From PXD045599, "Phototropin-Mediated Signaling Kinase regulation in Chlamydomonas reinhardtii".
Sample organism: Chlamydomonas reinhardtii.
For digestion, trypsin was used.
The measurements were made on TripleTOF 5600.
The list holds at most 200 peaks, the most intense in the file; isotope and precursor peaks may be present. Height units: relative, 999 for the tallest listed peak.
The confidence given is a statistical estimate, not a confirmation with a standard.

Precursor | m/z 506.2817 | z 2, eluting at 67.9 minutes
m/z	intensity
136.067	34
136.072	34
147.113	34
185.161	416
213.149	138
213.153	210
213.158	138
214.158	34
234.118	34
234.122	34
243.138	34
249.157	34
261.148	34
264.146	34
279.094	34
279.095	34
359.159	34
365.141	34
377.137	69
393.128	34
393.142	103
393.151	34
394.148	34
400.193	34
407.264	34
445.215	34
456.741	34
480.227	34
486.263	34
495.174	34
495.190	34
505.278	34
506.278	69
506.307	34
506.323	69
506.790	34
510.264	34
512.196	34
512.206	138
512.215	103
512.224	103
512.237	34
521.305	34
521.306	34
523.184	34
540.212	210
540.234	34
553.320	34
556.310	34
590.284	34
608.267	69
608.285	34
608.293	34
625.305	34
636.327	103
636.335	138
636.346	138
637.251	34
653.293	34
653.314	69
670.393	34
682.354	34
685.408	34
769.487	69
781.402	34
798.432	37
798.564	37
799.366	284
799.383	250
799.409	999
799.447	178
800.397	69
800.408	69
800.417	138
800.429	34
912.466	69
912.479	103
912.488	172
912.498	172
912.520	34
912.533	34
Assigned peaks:
147.113  y1 +K
407.264  y3 +FI
521.306  y4 +N
636.335  y5 +D
799.409  y6 +Y
912.479  y7 +L
456.741  y7^2
213.158  b2 +VL
781.402  y6-H2O
185.161  a2
506.278  p^2
393.142  int YDN
214.158  b2 13C
394.148  int YDN 13C
800.408  y6 13C
Ranking:
1) VLYDNFIK | 99%
Calculated mass: 1010.5437 Da | Explained intensity: 34% | Bond coverage: 6 of 7 | Protein's organism: Chlamydomonas reinhardtii | Stretches of unproven order: F6-I7